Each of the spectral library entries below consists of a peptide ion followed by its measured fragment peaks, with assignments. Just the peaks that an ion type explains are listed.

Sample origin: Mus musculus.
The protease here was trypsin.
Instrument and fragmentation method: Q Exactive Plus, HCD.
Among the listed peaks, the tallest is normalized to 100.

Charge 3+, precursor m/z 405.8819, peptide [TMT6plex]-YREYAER
102.0552 -- 21.2 = imm(E); 112.0871 -- 17.4 = imm(R-NH3); 136.0754 -- 81.8 = imm(Y); 158.0920 -- 19.0 = y1-NH3; 175.1186 -- 82.2 = y1; 230.1696 -- 100.0 = tag ion
275.1703 -- 15.3 = b2++; 304.1606 -- 15.0 = y2; 339.6911 -- 11.7 = b3++; 375.1980 -- 35.4 = y3; 393.2319 -- 17.5 = b1; 421.2220 -- 9.3 = b4++
532.3071 -- 18.7 = b2-NH3; 538.2603 -- 20.7 = y4; 649.2916 -- 8.2 = y5-H2O; 661.3486 -- 16.8 = b3-NH3; 667.3010 -- 8.5 = y5
Estimated confidence: secure

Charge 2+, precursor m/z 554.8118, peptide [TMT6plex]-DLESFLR
112.0870 -- 8.1 = imm(R-NH3); 120.0807 -- 65.1 = imm(F); 158.0920 -- 23.4 = y1-NH3; 175.1185 -- 100.0 = y1; 230.1695 -- 46.5 = tag ion; 235.1069 -- 8.6 = int SF
271.1755 -- 18.6 = y2-NH3; 345.1960 -- 37.4 = b1; 430.2850 -- 5.6 = a2; 458.2795 -- 18.4 = b2; 522.3026 -- 26.3 = y4; 545.8075 -- 8.5 = p-H2O++
559.3261 -- 9.1 = a3; 587.3220 -- 41.7 = b3; 646.3575 -- 7.8 = a4; 656.3430 -- 21.5 = b4-H2O; 674.3533 -- 52.4 = b4; 764.4278 -- 39.7 = y6
793.4266 -- 26.5 = a5; 803.4116 -- 11.4 = b5-H2O; 821.4206 -- 27.0 = b5; 934.5005 -- 5.8 = b6
Estimated confidence: secure

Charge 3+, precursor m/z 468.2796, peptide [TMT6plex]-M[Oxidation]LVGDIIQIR
158.0919 -- 16.7 = y1-NH3; 175.1184 -- 44.9 = y1; 230.1694 -- 51.5 = tag ion; 242.1490 -- 17.8 = int IQ; 271.1753 -- 12.5 = y2-NH3; 286.1389 -- 12.4 = int GDI
288.2019 -- 16.5 = y2; 313.2062 -- 20.9 = y5-NH3++; 377.2042 -- 100.0 = b1; 399.2345 -- 8.8 = y3-NH3; 416.2603 -- 54.2 = y3; 426.2899 -- 22.3 = b2-CH4SO
462.2933 -- 17.9 = a2; 490.2882 -- 72.8 = b2; 525.3581 -- 10.1 = b3-CH4SO; 529.3442 -- 71.0 = y4; 589.3562 -- 10.7 = b3; 642.4276 -- 30.9 = y5
697.4055 -- 50.9 = b5-CH4SO; 757.4537 -- 7.0 = y6; 761.4037 -- 33.7 = b5; 814.4746 -- 39.5 = y7
Estimated confidence: secure